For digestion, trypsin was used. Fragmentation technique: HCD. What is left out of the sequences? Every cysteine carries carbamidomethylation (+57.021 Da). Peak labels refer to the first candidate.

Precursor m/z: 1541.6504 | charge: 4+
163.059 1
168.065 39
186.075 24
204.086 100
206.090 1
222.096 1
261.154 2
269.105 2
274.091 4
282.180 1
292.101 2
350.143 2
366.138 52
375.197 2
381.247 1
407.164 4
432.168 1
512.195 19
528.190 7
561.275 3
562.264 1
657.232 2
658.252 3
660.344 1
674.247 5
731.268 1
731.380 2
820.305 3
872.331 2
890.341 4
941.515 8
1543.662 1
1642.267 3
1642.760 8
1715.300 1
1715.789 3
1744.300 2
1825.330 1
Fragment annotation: none made
Sequences that fit: no reliable match